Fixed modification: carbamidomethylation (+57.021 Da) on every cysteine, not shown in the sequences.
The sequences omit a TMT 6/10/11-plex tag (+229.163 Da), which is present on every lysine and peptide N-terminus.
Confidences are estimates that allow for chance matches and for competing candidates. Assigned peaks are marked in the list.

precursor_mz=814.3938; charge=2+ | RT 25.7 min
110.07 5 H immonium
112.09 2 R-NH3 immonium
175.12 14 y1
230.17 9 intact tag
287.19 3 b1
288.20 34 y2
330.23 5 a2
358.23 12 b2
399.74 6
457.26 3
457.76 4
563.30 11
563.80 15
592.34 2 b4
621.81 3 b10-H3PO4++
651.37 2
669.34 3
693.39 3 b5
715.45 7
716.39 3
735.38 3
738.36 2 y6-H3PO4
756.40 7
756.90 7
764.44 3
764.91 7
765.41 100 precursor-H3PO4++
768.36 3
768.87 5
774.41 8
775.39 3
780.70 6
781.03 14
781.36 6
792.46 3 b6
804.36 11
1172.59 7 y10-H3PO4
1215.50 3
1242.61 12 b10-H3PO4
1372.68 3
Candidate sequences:
* GAPHTVS[Phospho]HEDIR - confident
Modifications: phosphorylation on S7 | Precursor mass error: +0.8 ppm | Intensity explained: 60% | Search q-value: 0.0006 | Neutral mass: 1626.773 Da | Residues the ladder does not order: P3-H4, S7-D10

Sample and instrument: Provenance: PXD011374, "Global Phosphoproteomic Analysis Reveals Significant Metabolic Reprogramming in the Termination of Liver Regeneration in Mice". The sample was prepared from Mus musculus. The study maps protein phosphorylation in mouse liver at day 5 after partial hepatectomy, the termination phase of liver regeneration. It compares this with control liver. Samples were TMT-labelled and pooled, fractionated by high-pH reverse-phase chromatography, and phosphopeptides were enriched before LC-MS/MS. Conditions of this sample: material: liver; extract: phosphopeptides (IMAC enrichment). The digest was prepared with trypsin. The peptide ions were fragmented by HCD; the mass spectrometer was Q Exactive Plus.